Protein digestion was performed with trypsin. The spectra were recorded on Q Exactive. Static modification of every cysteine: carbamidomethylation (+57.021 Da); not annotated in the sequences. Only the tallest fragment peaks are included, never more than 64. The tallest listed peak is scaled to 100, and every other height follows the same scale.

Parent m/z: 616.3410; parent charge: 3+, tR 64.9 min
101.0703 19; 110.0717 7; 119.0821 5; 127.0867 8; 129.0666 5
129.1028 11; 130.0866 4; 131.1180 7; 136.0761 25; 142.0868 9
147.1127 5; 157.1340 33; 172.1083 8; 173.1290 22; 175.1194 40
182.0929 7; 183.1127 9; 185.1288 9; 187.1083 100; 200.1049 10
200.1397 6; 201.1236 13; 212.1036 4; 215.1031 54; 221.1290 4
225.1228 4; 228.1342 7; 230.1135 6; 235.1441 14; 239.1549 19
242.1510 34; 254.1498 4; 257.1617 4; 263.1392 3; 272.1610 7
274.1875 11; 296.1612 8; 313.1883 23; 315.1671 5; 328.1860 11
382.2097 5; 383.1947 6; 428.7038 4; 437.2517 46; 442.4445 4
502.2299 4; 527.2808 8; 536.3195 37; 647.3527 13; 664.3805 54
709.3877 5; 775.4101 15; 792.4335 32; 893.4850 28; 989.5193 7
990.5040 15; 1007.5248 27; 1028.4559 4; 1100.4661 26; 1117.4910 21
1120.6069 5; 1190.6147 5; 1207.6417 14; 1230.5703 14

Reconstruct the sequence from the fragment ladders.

The precursor at m/z 616.3410, charge 3+, has a neutral mass of 1846.001 Da.

The y series is read from the C-terminus and starts from water plus a proton (19.018):
y1 175.1194: +156.1016 = R
y2 274.1875: +99.0681 = V
y3 437.2517: +163.0642 = Y
y4 536.3195: +99.0678 = V
y5 664.3805: +128.0610 = Q
y6 792.4335: +128.0530 = Q
y7 893.4850: +101.0515 = T
y8 1007.5248: +114.0398 = N
y9 1120.6069: +113.0821 = L/I
y10 1207.6417: +87.0348 = S
Last y -> MH+ (whole peptide): 639.37 = a gap of unknown composition

Here is the b series, read from the N-terminus and starting from a proton (1.007):
b2 215.1031: +214.0958 = a gap, perhaps D + V
b3 328.1860: +113.0829 = L/I
b5 527.2808: +199.0948 = a gap, perhaps A + Q

Given the precursor mass, the b ion at 527.2808 and the y ion at 1207.6417 break bonds that are 113.09 apart: L/I

Together the steps give {214.0958}L{199.0948}LSLNTQQVYVR, with each open stretch written as its mass. Leu and Ile weigh the same, so both are written L.

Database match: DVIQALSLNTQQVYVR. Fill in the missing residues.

214.0958 Da is DV, whose residues add up to 214.095.
199.0948 Da is QA, whose residues add up to 199.096.
Calculated mass 1845.995 Da; observed 1846.001 Da.

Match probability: 99%
Marked peaks:
immonium Q: 101.0703
immonium Y: 136.0761
internal AL-CO: 157.1340
internal QA-CO: 172.1083
internal LS-CO: 173.1290
y1: 175.1194
internal LS-H2O: 183.1127
internal AL: 185.1288
a2: 187.1083
internal QA: 200.1049
internal LN-CO: 200.1397
internal LS: 201.1236
internal TQ-H2O: 212.1036
b2: 215.1031
internal LN: 228.1342
internal TQ: 230.1135
internal VY-CO: 235.1441
internal IQ: 242.1510
internal ALS-H2O: 254.1498
y2-NH3: 257.1617
internal VY: 263.1392
internal ALS: 272.1610
y2: 274.1875
internal IQA: 313.1883
internal SLN: 315.1671
b3: 328.1860
y3: 437.2517
b5: 527.2808
y4: 536.3195
y5-NH3: 647.3527
y5: 664.3805
b7-H2O: 709.3877
y6-NH3: 775.4101
y6: 792.4335
y7: 893.4850
y8-H2O: 989.5193
y8-NH3: 990.5040
y8: 1007.5248
y9: 1120.6069
y10-NH3: 1190.6147
y10: 1207.6417